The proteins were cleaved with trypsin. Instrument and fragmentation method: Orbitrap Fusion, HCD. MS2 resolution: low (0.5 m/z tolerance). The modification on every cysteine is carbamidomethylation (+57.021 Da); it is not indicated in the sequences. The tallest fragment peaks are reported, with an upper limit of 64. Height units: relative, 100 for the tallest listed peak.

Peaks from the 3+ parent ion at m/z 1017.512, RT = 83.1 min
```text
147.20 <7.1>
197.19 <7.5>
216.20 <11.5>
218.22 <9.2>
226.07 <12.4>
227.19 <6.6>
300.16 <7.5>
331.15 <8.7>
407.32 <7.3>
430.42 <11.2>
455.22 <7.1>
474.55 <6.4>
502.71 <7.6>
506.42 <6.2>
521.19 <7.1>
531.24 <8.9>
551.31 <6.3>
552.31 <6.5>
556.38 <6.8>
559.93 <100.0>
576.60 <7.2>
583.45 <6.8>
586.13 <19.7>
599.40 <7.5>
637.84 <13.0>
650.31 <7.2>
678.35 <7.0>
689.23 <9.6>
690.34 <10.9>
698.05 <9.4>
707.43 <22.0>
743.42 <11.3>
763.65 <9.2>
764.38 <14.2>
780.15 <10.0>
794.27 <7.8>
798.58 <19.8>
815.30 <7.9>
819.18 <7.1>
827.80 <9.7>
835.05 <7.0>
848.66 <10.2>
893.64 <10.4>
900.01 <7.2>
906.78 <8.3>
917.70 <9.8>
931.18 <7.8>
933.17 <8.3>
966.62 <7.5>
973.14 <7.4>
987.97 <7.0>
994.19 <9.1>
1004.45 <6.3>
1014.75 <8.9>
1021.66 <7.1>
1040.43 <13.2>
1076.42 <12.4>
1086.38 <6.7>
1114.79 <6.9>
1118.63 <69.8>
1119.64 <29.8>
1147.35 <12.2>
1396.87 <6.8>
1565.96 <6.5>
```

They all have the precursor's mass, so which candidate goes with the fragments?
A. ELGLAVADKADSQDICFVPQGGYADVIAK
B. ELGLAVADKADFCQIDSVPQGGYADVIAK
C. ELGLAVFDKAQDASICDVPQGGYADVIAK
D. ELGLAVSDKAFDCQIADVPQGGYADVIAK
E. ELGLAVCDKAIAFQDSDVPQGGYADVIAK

ELGLAVADKADSQDICFVPQGGYADVIAK, listed as A. Matching the b and y ions to the spectrum gives 17 for A, 12 for B, 15 for C, 12 for D and 14 for E.

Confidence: high
Ion assignments: 559.93 (y11^2), 1118.63 (y11), 1119.64 (y11 isotope), 707.43 (b14^2), 586.13 (b12^2), 764.38 (b15^2), 430.42 (y4), 893.64 (y9), 917.70 (b17^2), 218.22 (y2), 331.15 (y3), 599.40 (y6-17), 300.16 (b3), 1021.66 (y10), 147.20 (y1), 835.05 (b16-18^2), 583.45 (b6)